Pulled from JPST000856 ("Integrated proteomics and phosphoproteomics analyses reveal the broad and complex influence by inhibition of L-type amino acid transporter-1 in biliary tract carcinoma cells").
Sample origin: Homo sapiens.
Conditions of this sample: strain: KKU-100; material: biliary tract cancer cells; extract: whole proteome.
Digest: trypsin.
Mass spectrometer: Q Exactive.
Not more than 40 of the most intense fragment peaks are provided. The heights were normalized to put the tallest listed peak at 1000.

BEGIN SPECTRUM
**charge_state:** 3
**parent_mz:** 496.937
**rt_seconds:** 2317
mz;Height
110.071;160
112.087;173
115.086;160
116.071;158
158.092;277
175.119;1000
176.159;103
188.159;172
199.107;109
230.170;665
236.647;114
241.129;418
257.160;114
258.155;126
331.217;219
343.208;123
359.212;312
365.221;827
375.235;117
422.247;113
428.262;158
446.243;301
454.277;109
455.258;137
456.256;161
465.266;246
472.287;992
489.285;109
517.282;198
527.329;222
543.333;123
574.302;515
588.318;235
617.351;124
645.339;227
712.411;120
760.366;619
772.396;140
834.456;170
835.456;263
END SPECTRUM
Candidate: (tmt)-ESAGADTRPTVR (high)
Molecular formula: C58[13C]4H106N19[15N]O22; Monoisotopic mass: 1487.7895 Da; Matched intensity: 71%; Backbone bonds with an ion: 9 of 11; Protein match: NADH dehydrogenase [ubiquinone] iron-sulfur protein 3, mitochondrial (NDUFS3, O75489); Location: 37-48; Species: Homo sapiens; Measured neutral mass: 1487.789 Da; Residues the ladder does not order: T7-R8, T10-V11
Fragment annotation: 112.09 = immonium R-NH3; 158.09 = y1-NH3; 175.12 = y1; 199.11 = PT internal; 230.17 = whole tag; 236.65 = y4++; 257.16 = y2-NH3; 258.16 = TR internal; 331.22 = a1; 359.21 = b1; 365.22 = y6++; 375.24 = y3; 446.24 = b2; 454.28 = y4-H2O; 455.26 = y4-NH3; 456.26 = TRPT internal; 472.29 = y4; 489.29 = a3; 517.28 = b3; 574.30 = b4; 645.34 = b5; 712.41 = y6-NH3; 760.37 = b6